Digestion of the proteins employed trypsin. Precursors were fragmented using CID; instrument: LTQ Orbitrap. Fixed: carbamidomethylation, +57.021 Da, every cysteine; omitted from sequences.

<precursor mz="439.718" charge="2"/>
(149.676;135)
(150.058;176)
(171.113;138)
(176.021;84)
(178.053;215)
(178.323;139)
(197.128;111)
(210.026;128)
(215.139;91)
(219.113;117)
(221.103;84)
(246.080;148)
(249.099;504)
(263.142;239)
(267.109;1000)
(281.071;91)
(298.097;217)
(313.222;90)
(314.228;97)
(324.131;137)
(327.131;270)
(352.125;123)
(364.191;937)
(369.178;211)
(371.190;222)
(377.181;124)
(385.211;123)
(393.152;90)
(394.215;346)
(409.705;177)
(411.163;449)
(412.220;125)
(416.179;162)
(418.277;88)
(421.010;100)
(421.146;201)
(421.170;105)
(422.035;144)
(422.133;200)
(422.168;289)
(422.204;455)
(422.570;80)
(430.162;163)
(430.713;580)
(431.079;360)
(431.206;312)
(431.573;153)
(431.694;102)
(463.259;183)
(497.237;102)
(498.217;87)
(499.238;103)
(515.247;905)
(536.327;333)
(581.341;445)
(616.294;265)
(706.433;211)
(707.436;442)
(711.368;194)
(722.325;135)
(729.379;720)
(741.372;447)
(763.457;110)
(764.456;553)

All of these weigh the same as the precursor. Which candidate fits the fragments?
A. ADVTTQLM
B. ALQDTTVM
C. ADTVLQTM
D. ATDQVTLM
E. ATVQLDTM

D, that is, ATDQVTLM. b and y ions that find a matching peak: 4 for A, 2 for B, 2 for C, 8 for D and 2 for E.

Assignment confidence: 0.90
Annotation: 364.191 (y(3)), 515.247 (b(5)), 729.379 (b(7)), 430.713 (precursor-H2O^2), 431.206 (precursor-NH3^2), 616.294 (b(6)), 263.142 (y(2)), 711.368 (b(7)-H2O), 463.259 (y(4)), 150.058 (y(1)), 416.179 (b(4)), 497.237 (b(5)-H2O), 498.217 (b(5)-NH3)